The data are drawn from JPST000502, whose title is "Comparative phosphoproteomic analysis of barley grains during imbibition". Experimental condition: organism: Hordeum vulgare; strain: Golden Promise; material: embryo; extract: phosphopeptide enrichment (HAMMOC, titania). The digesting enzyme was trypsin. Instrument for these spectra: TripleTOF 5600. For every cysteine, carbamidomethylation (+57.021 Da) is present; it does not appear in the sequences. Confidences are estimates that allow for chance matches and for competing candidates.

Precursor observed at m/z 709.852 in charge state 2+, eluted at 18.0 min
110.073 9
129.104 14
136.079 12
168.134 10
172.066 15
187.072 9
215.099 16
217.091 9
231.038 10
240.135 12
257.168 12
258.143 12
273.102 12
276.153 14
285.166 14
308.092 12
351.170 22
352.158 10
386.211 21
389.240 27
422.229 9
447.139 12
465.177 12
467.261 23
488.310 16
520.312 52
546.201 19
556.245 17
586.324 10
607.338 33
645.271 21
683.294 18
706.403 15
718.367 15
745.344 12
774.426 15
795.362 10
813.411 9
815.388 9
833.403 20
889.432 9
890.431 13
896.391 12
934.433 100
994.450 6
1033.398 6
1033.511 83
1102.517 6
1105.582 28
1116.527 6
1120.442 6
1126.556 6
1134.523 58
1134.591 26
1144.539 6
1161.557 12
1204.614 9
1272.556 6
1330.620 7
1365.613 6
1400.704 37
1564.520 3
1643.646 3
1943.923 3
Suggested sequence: GNLTVTDDDVIEK
Conf.: 99%
Modifications: none | Elemental formula: C59H99N15O25 | Theoretical neutral mass: 1417.6937 Da | Share of listed intensity explained: 38% | Precursor neutral mass: 1417.689 Da
Marked peaks:
y2	276.153
y3	389.240
y4	488.310
y6	718.367
y7	833.403
y8	934.433
y9	1033.511
b4	386.211
b6	586.324
y1-H2O	129.104
y2-H2O	258.143
y6-NH3²⁺	351.170
y7-H2O	815.388
y10-H2O	1116.527
b5-H2O	467.261
int TDDD	447.139